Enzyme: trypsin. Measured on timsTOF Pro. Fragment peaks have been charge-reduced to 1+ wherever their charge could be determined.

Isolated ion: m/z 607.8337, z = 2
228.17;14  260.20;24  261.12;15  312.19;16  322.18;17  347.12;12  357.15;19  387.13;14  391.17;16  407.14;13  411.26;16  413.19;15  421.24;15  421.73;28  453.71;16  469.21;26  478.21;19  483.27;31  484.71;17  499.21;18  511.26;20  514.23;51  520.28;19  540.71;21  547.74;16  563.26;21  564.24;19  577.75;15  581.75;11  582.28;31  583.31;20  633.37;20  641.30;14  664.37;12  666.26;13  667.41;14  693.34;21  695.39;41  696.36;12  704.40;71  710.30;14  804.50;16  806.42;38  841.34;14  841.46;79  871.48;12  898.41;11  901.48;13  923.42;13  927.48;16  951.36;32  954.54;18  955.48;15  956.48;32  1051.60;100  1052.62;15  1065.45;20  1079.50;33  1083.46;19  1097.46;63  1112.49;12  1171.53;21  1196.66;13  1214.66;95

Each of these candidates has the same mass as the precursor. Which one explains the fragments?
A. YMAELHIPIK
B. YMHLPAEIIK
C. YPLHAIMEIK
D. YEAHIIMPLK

C: YPLHAIMEIK. Matched ions (b and y): 3 for A, 3 for B, 12 for C and 3 for D.

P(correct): 0.99
Labelled peaks:
260.20 y2
520.28 y4
633.37 y5
704.40 y6
841.46 y7
421.24 y7++
954.54 y8
1051.60 y9
261.12 b2
511.26 b4
695.39 b6
955.48 b8
483.27 a4
927.48 a8
1214.66 precursor